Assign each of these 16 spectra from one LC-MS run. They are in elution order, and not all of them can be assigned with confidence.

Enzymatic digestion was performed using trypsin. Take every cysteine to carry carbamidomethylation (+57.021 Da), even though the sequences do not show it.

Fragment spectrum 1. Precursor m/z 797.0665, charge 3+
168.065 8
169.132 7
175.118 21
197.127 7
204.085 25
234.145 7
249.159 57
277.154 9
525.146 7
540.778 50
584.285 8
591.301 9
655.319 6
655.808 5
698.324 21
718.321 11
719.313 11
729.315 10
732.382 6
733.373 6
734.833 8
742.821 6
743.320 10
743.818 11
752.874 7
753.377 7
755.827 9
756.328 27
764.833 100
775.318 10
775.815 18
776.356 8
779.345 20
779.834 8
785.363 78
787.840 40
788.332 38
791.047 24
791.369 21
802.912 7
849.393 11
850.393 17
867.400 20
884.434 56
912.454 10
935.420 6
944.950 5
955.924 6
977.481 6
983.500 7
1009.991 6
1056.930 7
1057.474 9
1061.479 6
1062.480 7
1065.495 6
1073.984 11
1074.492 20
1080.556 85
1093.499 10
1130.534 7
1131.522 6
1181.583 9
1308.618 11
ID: KIEEDYAKTETPVVSNNSAHR picked at isotope +1
Match confidence: 99%
Not ruled out: none in contention
Intensity explained: 47% | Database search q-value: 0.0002 | Residues the ladder does not order: D5-A7, N17-H20
Peak labels: y1 175.118; y5 584.285; y6 698.324; y7 785.363; y8 884.434; y9 983.500; y10 1080.556; y10²⁺ 540.778; y11 1181.583; y11²⁺ 591.301; y12²⁺ 655.808; y17²⁺ 944.950; y19²⁺ 1073.984; y20²⁺ 1130.534; b7 849.393; b8 977.481; b11 1308.618; b13²⁺ 752.874; y8-NH3 867.400; y19-NH3²⁺ 1065.495; precursor-NH3³⁺ 791.047; internal PV-CO 169.132; internal PV 197.127; b13²⁺ 13C 753.377; b7 13C 850.393; y19²⁺ 13C 1074.492

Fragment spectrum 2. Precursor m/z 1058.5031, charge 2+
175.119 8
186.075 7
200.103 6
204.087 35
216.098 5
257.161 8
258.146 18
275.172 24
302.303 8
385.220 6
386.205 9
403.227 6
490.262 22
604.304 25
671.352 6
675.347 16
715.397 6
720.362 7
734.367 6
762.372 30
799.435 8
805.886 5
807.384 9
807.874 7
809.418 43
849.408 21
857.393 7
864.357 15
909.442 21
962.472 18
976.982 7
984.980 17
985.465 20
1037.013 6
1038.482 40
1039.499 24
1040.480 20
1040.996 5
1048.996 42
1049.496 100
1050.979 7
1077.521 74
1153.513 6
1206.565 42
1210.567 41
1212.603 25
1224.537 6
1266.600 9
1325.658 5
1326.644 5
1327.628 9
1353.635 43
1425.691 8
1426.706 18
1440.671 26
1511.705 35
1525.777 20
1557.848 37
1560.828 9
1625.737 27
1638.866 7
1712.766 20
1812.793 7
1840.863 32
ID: YGITREELDEFSANSQQK picked at isotope +1
Match confidence: 99%
Not ruled out: none in contention
Intensity explained: 59% | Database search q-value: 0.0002 | Residues the ladder does not order: Y1-E6, Q17-K18
Peak labels: y2 275.172; y3 403.227; y4 490.262; y5 604.304; y6 675.347; y7 762.372; y8 909.442; y9 1038.482; y10 1153.513; y11 1266.600; b6 720.362; b7 849.408; b9 1077.521; b10 1206.565; b11 1353.635; b12 1440.671; b13 1511.705; b14 1625.737; b15 1712.766; b16 1840.863; y2-H2O 257.161; y2-NH3 258.146; y3-H2O 385.220; y3-NH3 386.205; precursor-H2O²⁺ 1048.996; precursor-NH3²⁺ 1049.496; internal SQ 216.098

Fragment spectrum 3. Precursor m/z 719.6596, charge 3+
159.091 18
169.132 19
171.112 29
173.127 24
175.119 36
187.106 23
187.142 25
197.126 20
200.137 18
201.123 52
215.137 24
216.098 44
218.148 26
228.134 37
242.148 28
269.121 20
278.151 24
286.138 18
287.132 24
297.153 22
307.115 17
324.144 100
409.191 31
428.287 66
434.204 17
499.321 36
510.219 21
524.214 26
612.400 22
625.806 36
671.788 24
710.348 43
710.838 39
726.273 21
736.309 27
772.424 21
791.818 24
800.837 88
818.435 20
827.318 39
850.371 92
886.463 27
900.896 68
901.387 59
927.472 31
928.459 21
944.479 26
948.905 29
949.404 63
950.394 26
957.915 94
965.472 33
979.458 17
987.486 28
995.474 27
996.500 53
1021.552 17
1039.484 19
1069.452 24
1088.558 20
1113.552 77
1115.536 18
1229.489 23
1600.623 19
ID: AGINTVEELCNKTSDDMMK picked at isotope +1
Match confidence: 98%
Not ruled out: none in contention
Intensity explained: 35% | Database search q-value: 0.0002 | Residues the ladder does not order: A1-I3, N11-K12, S14-D15, M18-K19
Peak labels: y2 278.151; y3 409.191; y4 524.214; y6 726.273; y7 827.318; y9 1069.452; y10 1229.489; y11²⁺ 671.788; y12²⁺ 736.309; y13²⁺ 800.837; y14²⁺ 850.371; y15²⁺ 900.896; y16²⁺ 957.915; b3 242.148; b9 927.472; y13-H2O²⁺ 791.818; y16-H2O²⁺ 948.905; y16-NH3²⁺ 949.404

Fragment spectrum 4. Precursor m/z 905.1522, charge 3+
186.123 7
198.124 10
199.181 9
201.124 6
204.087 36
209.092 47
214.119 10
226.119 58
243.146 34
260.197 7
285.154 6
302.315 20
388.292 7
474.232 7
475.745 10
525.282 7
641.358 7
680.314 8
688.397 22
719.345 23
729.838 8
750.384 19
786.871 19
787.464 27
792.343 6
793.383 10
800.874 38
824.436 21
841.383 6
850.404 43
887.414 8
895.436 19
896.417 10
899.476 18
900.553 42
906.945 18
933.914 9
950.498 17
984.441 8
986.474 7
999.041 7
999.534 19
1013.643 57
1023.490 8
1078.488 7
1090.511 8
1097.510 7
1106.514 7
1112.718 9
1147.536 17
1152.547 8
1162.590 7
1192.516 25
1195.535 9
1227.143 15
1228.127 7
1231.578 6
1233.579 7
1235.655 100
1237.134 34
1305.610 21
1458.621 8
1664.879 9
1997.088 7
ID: NKPQFTPHVDTGDYVIIVNADKIK picked at isotope +1
Match confidence: 99%
Not ruled out: none in contention
Intensity explained: 57% | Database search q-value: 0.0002 | Residues the ladder does not order: N1-K2, P3-T6, P7-H8, D10-D13, N19-D21, I23-K24
Peak labels: y2 260.197; y3 388.292; y6 688.397; y7 787.464; y8 900.553; y9 1013.643; y10 1112.718; y18 1997.088; y18²⁺ 999.041; y22²⁺ 1235.655; b2 243.146; b8 950.498; b8²⁺ 475.745; b9²⁺ 525.282; b13²⁺ 719.345; b14²⁺ 800.874; b15²⁺ 850.404; b16²⁺ 906.945; b22²⁺ 1227.143; b2-NH3 226.119; b10-NH3 1147.536; b12-NH3 1305.610; internal VN-CO 186.123; internal VN 214.119; internal VNA 285.154; y18²⁺ 13C 999.534

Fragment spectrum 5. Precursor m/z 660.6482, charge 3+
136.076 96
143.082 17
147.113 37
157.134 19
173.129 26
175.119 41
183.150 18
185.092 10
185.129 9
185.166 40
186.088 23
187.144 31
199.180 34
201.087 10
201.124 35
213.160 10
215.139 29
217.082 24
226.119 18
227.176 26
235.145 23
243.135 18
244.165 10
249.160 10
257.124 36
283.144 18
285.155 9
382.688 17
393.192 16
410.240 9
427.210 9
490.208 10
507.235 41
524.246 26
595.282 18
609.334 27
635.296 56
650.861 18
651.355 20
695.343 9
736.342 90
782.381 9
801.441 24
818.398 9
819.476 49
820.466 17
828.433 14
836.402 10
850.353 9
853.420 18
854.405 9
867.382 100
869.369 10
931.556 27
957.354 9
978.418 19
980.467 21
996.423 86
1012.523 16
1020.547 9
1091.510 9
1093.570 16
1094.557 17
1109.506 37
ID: unknown

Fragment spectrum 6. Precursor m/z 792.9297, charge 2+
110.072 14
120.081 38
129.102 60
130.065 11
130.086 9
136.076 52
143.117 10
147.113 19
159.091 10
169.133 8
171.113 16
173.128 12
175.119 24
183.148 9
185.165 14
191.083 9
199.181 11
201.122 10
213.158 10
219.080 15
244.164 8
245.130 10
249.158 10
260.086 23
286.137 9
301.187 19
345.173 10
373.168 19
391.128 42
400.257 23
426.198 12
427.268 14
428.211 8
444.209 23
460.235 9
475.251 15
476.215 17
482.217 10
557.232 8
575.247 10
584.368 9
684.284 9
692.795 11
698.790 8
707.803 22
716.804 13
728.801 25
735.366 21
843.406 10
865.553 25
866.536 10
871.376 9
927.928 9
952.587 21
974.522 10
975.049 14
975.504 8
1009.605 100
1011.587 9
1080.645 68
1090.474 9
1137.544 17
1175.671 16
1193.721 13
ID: MSGDLAGSAPIAIVGPK picked at isotope +1
Match confidence: 98%
Not ruled out: none in contention
Intensity explained: 44% | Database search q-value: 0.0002 | Residues the ladder does not order: M1-S2, G3-D4, A9-I11, A12-I13
Peak labels: y1 147.113; y2 244.164; y3 301.187; y4 400.257; y6 584.368; y9 865.553; y10 952.587; y11 1009.605; y12 1080.645; y13 1193.721; b2 219.080; b4 391.128; b6 575.247; y1-H2O 129.102; y1-NH3 130.086; b6-H2O 557.232; a2 191.083; internal SGD 260.086; internal GDL 286.137

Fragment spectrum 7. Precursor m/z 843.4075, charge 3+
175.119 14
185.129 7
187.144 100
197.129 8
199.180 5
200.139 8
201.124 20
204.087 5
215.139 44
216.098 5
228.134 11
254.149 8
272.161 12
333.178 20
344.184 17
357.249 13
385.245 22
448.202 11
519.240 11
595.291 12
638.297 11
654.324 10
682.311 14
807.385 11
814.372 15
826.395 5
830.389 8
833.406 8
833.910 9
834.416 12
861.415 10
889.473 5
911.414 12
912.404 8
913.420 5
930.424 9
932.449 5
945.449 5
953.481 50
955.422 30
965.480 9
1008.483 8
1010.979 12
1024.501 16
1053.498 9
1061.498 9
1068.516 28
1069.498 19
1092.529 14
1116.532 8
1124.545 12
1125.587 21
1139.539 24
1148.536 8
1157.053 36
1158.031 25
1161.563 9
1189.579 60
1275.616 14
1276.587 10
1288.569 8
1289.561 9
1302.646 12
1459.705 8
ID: TIEYDPNRTANIALICYADGEK picked at isotope +1
Match confidence: 99%
Not ruled out: none in contention
Intensity explained: 50% | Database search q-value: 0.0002 | Residues the ladder does not order: T1-I2, P6-A10, I15-C16, G20-K22
Peak labels: y3 333.178; y4 448.202; y5 519.240; y6 682.311; y8 955.422; y9 1068.516; y10 1139.539; y17²⁺ 953.481; y18²⁺ 1010.979; y19²⁺ 1092.529; y20²⁺ 1157.053; b2 215.139; b3 344.184; b10 1161.563; b11 1275.616; b11²⁺ 638.297; b13 1459.705; y20-NH3²⁺ 1148.536; b2-H2O 197.129; a2 187.144; internal IA 185.129; internal NI-CO 200.139; internal NI 228.134

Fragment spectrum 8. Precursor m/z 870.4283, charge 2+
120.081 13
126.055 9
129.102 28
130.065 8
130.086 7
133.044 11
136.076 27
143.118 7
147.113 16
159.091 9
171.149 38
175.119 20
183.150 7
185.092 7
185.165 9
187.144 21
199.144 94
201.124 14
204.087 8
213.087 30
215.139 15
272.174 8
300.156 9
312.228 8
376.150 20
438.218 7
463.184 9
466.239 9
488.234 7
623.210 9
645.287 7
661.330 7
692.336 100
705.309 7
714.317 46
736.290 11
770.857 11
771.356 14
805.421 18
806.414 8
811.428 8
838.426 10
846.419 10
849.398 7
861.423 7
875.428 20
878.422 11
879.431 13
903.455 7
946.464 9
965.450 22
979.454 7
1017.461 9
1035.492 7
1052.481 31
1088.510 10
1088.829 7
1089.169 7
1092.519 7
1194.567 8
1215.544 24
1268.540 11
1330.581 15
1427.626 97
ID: VVIPDYSCIPEQYR picked at isotope +1
Match confidence: 99%
Not ruled out: none in contention
Intensity explained: 62% | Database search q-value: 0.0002 | Residues the ladder does not order: P10-E11, Q12-Y13
Peak labels: y1 175.119; y3 466.239; y5 692.336; y6 805.421; y7 965.450; y8 1052.481; y9 1215.544; y10 1330.581; y11 1427.626; y11²⁺ 714.317; y12²⁺ 770.857; b2 199.144; b3 312.228; y11-H2O²⁺ 705.309; a2 171.149; internal PD-CO 185.092; internal PD 213.087; internal PDY 376.150; internal PDYS 463.184; internal PDYSC 623.210; immonium C(cam) 133.044; immonium Y 136.076; y12²⁺ 13C 771.356

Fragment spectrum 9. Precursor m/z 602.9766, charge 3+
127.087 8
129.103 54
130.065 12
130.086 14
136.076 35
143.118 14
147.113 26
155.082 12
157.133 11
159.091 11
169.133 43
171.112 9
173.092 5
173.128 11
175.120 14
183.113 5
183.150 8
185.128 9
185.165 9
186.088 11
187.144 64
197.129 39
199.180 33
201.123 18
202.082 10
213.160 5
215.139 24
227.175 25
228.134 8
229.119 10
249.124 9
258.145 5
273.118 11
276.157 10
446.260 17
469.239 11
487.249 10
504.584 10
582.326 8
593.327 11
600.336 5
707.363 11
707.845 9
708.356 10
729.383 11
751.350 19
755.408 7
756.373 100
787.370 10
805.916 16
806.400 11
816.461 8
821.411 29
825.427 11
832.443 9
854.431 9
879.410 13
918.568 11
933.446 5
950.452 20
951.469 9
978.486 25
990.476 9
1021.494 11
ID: TLNSAIANAENNFGLEK picked at isotope +1
Match confidence: 98%
Not ruled out: none in contention
Intensity explained: 37% | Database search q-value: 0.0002 | Residues the ladder does not order: T1-L2, N3-A5, A7-N8, G14-L15
Peak labels: y1 147.113; y2 276.157; y4 446.260; y5 593.327; y6 707.363; y7 821.411; y8 950.452; y9 1021.494; b2 215.139; b5 487.249; b6 600.336; y1-H2O 129.103; y1-NH3 130.086; y2-H2O 258.145; b2-H2O 197.129; b5-H2O 469.239; b6-H2O 582.326; a2 187.144; internal NSA 273.118

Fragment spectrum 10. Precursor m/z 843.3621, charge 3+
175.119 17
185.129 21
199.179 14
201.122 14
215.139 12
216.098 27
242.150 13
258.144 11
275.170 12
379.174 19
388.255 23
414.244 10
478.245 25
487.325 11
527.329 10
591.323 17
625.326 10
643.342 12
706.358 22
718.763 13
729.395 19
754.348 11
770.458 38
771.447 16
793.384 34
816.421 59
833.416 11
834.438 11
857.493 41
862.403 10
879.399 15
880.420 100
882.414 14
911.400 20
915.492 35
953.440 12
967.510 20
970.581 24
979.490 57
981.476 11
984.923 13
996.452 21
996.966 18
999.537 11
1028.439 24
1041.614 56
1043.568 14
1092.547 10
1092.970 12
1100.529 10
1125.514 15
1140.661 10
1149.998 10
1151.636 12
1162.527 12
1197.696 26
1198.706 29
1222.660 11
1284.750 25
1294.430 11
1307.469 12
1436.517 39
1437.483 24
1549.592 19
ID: AASNESFGYNEDEIVSSDIVGM(ox)R, carrying a sodium ion in place of a proton (+21.982 Da) at an undetermined site
Match confidence: 90%
Not ruled out: none in contention
Peak labels: y1 175.119; y3 379.174; y4 478.245; y5 591.323; y6 706.358; y7 793.384; y8 880.420; y9 979.490; y16²⁺ 911.400; y17²⁺ 984.923; y18²⁺ 1028.439; y19²⁺ 1092.970; y20²⁺ 1149.998; b12 1307.469; b13 1436.517; b14 1549.592; y4-CH4SO 414.244; y5-CH4SO 527.329; y8-CH4SO 816.421; y8-H2O 862.403; y9-CH4SO 915.492; y16-CH4SO²⁺ 879.399; y18-CH4SO²⁺ 996.452

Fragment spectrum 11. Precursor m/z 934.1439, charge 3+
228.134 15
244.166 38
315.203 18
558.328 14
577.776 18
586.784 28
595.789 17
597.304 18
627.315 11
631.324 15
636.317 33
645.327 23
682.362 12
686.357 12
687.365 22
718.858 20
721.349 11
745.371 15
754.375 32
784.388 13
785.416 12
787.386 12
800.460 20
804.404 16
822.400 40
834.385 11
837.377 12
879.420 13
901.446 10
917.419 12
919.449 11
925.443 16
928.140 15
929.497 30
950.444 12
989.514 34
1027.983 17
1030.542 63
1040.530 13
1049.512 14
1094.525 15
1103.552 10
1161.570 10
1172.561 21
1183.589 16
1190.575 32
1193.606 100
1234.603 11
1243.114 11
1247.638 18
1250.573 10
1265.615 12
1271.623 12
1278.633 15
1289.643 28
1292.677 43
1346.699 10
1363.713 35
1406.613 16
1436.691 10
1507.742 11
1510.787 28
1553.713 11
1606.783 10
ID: YGLGSKDTPPSSVFAVYTELEKDAPK picked at isotope +1
Match confidence: 99%
Not ruled out: none in contention
Intensity explained: 72% | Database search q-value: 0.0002 | Residues the ladder does not order: Y1-D7, P10-S11, K22-D23, P25-K26
Peak labels: y2 244.166; y3 315.203; y5 558.328; y6 687.365; y7 800.460; y8 929.497; y9 1030.542; y10 1193.606; y10²⁺ 597.304; y11 1292.677; y12 1363.713; y12²⁺ 682.362; y13 1510.787; y18²⁺ 989.514; b7 721.349; b8 822.400; b9 919.449; b11 1103.552; b12 1190.575; b12²⁺ 595.789; b13 1289.643; b13²⁺ 645.327; b14 1436.691; b14²⁺ 718.858; b15 1507.742; b15²⁺ 754.375; b23²⁺ 1243.114; b24²⁺ 1278.633; y12-NH3 1346.699; b9-H2O 901.446; b12-H2O 1172.561; b12-H2O²⁺ 586.784; b13-H2O 1271.623; b13-H2O²⁺ 636.317; b15-H2O²⁺ 745.371; b23-NH3²⁺ 1234.603; precursor-NH3³⁺ 928.140; internal GLG 228.134

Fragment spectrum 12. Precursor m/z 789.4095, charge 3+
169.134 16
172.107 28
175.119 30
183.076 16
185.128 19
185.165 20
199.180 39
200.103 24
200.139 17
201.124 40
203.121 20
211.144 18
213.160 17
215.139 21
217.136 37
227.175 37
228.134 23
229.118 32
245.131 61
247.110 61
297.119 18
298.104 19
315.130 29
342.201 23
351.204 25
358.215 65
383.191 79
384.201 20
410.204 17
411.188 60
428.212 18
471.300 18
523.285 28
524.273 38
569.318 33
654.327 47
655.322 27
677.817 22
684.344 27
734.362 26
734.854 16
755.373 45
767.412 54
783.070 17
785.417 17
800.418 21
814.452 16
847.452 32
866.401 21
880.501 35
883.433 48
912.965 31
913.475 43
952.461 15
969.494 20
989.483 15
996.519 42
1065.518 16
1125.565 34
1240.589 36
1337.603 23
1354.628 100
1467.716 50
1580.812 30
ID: QADIIMILINDELQADMYKK picked at isotope +1
Match confidence: 99%
Not ruled out: none in contention
Intensity explained: 75% | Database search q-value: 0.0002 | Residues the ladder does not order: Q1-A2, M17-K20
Peak labels: y4 569.318; y5 684.344; y6 755.373; y7 883.433; y8 996.519; y9 1125.565; y10 1240.589; y11 1354.628; y11²⁺ 677.817; y12 1467.716; y12²⁺ 734.362; y13 1580.812; y14²⁺ 847.452; y15²⁺ 912.965; y16²⁺ 969.494; b2 200.103; b3 315.130; b4 428.212; b7 785.417; y7-NH3 866.401; y11-NH3 1337.603; b2-NH3 183.076; b3-H2O 297.119; b3-NH3 298.104; b4-H2O 410.204; b4-NH3 411.188; b5-H2O 523.285; b5-NH3 524.273; b6-H2O 654.327; b6-NH3 655.322; b7-H2O 767.412; b8-H2O 880.501; a2 172.107; precursor-H2O³⁺ 783.070; internal II-CO 199.180; internal IN-CO 200.139; internal DI-CO 201.124; internal IM-CO 217.136; internal II 227.175; internal IN 228.134; internal DI 229.118; internal IM 245.131; internal DII 342.201; internal IIM 358.215; internal IIMI 471.300

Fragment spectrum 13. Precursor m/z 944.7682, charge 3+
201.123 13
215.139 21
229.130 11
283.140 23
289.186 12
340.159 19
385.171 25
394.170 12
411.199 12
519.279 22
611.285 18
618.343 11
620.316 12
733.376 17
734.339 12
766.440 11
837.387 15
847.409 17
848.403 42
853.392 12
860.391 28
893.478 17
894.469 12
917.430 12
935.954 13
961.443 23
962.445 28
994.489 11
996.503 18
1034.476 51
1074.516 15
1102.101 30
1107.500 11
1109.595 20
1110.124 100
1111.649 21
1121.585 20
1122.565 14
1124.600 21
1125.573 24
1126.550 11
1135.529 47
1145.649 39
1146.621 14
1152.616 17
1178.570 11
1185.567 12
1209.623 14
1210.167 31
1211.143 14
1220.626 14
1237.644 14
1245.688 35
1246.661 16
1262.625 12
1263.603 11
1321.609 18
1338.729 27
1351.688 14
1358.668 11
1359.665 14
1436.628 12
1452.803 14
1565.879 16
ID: TLFDEAGLDYPTADWTWDDVTEAAK picked at isotope +2
Match confidence: 99%
Not ruled out: none in contention
Intensity explained: 29% | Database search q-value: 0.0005 | Residues the ladder does not order: T1-L2, F3-G7, P11-A13, T21-E22, A23-K25
Peak labels: y3 289.186; y5 519.279; y6 618.343; y7 733.376; y8 848.403; y9 1034.476; y10 1135.529; y11 1321.609; y12 1436.628; y15²⁺ 853.392; b2 215.139; b7 734.339; b8 847.409; b9 962.445; y2-NH3 201.123; b10-H2O 1107.500; internal PTAD 385.171

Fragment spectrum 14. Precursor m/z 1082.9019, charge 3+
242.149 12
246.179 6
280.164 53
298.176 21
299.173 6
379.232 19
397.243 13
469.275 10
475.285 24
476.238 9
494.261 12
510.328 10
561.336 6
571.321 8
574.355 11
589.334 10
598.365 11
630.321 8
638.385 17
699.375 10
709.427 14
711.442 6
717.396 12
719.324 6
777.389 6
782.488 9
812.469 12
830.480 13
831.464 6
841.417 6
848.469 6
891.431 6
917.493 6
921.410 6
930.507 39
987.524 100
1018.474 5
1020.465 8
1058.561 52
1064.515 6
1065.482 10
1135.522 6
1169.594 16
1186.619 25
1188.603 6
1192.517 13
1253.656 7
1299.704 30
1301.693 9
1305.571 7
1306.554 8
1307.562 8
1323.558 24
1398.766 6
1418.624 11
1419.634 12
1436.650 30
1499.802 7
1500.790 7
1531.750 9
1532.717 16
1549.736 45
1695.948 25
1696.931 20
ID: VGMTQIFNEDGMLIPVTVLQAGPCVVTQVK picked at isotope +2
Match confidence: 99%
Not ruled out: none in contention
Intensity explained: 72% | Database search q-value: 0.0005 | Residues the ladder does not order: V1-I6, P15-V16, P23-V25, T27-Q28, V29-K30
Peak labels: y2 246.179; y4 475.285; y5 574.355; y8 930.507; y9 987.524; y9²⁺ 494.261; y10 1058.561; y11 1186.619; y12 1299.704; y13 1398.766; y14 1499.802; y16 1695.948; y16²⁺ 848.469; b6 630.321; b7 777.389; b8 891.431; b9 1020.465; b10 1135.522; b11 1192.517; b12 1323.558; b13 1436.650; b14 1549.736; y11-NH3 1169.594; b12-H2O 1305.571; b12-NH3 1306.554; b13-H2O 1418.624; b13-NH3 1419.634; b14-NH3 1532.717; internal QI 242.149; internal PVT-H2O 280.164; internal PVT 298.176; internal PVTV 397.243; internal PVTVL 510.328; internal PVTVLQ 638.385; b12-NH3 13C 1307.562

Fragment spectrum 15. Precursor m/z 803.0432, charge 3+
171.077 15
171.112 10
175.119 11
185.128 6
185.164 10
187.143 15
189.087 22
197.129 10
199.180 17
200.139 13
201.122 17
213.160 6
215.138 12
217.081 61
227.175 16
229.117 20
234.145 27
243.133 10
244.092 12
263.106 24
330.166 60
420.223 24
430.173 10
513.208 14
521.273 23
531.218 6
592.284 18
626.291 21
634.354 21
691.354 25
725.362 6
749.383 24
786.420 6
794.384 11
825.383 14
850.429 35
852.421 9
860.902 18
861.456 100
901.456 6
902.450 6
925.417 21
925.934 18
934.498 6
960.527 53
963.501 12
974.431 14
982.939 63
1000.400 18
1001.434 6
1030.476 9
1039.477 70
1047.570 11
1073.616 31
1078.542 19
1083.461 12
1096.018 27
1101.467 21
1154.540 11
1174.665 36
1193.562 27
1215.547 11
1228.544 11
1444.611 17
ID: TDILDEAGYTIDDLTDITWSK, carrying a sodium ion in place of a proton (+21.982 Da) at an undetermined site
Match confidence: 90%
Not ruled out: none in contention
Peak labels: y2 234.145; y3 420.223; y4 521.273; y5 634.354; y6 749.383; y7 850.429; y8 963.501; y9 1078.542; y10 1215.547; y14²⁺ 825.383; y15²⁺ 860.902; y16²⁺ 925.417; y17²⁺ 982.939; y18²⁺ 1039.477; y19²⁺ 1096.018; b2 217.081; b3 330.166; b13 1444.611; y17-NH3²⁺ 974.431; y18-H2O²⁺ 1030.476; a2 189.087; internal TI-CO 187.143; internal TI-H2O 197.129; internal IL-CO 199.180; internal DI-CO 201.122; internal TI 215.138; internal IL 227.175; internal DI 229.117

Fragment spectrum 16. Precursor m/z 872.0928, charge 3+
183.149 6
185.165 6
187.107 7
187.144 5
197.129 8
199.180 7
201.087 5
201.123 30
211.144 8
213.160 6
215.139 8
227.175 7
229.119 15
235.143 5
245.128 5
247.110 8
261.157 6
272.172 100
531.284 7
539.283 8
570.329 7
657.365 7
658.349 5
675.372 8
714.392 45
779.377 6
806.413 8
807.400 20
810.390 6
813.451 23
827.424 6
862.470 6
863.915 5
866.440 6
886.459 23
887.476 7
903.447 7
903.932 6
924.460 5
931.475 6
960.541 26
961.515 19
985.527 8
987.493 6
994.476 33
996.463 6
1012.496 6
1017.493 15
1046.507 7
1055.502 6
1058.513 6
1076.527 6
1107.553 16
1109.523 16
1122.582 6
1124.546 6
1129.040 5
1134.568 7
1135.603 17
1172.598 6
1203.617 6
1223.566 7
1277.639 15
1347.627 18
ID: SIGADLVYAWDNAEIGMMDASLAAK picked at isotope +2
Match confidence: 85%
Not ruled out: something unlisted (prob. 15%)
Intensity explained: 17% | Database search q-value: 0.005 | Residues the ladder does not order: S1-I2, G3-W10, D11-E14, G16-M17, D19-K25
Peak labels: y7 675.372; y8 806.413; y10 994.476; y11 1107.553; b2 201.123; b10 1076.527; y7-H2O 657.365; y7-NH3 658.349; b6-H2O 539.283; b10-H2O 1058.513